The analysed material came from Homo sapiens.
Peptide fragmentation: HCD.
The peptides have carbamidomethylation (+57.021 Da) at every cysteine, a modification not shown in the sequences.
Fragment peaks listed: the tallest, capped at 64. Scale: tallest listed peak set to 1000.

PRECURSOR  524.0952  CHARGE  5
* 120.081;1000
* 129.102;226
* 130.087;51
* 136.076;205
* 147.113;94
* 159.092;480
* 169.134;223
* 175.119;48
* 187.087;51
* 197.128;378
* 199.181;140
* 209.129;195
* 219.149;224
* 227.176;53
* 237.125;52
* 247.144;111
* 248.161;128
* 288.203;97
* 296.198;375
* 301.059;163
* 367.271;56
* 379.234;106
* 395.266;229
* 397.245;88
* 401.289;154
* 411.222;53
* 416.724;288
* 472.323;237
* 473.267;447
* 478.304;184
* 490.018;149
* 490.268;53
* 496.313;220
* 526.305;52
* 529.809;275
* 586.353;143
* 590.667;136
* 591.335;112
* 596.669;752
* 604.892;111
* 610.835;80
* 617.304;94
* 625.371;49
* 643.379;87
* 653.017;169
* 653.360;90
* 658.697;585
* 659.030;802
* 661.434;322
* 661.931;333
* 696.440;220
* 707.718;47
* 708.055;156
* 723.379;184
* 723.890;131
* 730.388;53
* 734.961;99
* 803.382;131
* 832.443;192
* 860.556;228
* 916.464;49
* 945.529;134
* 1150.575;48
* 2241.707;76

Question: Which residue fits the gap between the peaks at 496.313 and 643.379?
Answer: For a gap of 147.066, the match is phenylalanine (F), with residue mass 147.068.

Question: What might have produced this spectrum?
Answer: PVVVTFWYRAPELLLGARHYTK
Match confidence: firm, 99%

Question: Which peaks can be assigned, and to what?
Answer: immonium F = 120.081; y16+++ 13C = 659.030; y15+++ = 596.669; y16+++ = 658.697; immonium W = 159.092; y8++ = 473.267; b2 = 197.128; b3 = 296.198; y7++ = 416.724; y9++ = 529.809; b4 = 395.266; y1-H2O = 129.102; a2 = 169.134; b5 = 496.313; immonium Y = 136.076; y7 = 832.443; b12++ = 723.379; b5-H2O = 478.304; y10++ = 586.353; internal LL-CO = 199.181; y8 = 945.529; y2 = 248.161; y1 = 147.113; b6 = 643.379; a4 = 367.271; y3 = 411.222; internal LL = 227.176; y1-NH3 = 130.087; b6-H2O = 625.371; y17+++ = 707.718